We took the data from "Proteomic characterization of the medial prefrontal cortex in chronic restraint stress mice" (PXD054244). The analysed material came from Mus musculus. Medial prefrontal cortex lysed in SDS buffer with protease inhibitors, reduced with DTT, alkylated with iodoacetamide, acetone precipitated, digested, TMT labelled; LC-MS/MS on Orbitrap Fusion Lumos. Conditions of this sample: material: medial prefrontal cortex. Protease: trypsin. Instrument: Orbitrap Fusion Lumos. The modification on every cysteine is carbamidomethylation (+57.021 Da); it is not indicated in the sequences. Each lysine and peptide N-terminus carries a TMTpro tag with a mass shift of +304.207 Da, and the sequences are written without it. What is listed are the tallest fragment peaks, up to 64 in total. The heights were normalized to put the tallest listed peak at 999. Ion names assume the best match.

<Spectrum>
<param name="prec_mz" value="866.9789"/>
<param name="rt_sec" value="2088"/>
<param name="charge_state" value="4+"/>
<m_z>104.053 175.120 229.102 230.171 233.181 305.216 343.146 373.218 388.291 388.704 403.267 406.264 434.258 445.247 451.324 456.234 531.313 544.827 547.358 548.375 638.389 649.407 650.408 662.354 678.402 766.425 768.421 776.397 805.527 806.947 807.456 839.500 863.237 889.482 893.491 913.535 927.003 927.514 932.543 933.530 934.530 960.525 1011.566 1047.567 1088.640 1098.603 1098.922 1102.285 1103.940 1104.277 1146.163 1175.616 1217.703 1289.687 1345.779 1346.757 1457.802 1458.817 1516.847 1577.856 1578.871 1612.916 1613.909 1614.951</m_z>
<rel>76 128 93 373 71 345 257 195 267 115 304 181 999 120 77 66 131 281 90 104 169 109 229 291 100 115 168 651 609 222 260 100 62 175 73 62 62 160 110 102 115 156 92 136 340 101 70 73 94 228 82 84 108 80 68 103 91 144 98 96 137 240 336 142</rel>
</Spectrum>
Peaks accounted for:
104.053 → Imm-M
175.120 → y1
229.102 → internal-PM
305.216 → cleaved tag
343.146 → internal-PMN
373.218 → y3
403.267 → y4(2+)
406.264 → a1
434.258 → b1
456.234 → internal-PMNL
531.313 → b2
544.827 → y7(2+)
547.358 → internal-NK
662.354 → b3
776.397 → b4
805.527 → y4
806.947 → y12(2+)
889.482 → b5
927.003 → b11(2+)
960.525 → b6
1047.567 → b7
1088.640 → y7
1175.616 → b8
1217.703 → y8
1458.817 → y10
1612.916 → y12
1613.909 → y12+i
Ranking:
- EPMNLASQMNKPGIQEPADKPTR [0.99]
Mods: only the fixed ones
Formula: C131[13C]21H253N35[15N]6O45S2
Monoisotopic mass: 3463.8737 Da
Share of listed intensity explained: 59%
Bonds covered: 15 of 22
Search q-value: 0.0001
Source protein: Protein SCAI (Scai, Q8C8N2)
Species: Mus musculus
Precursor neutral mass: 3463.886 Da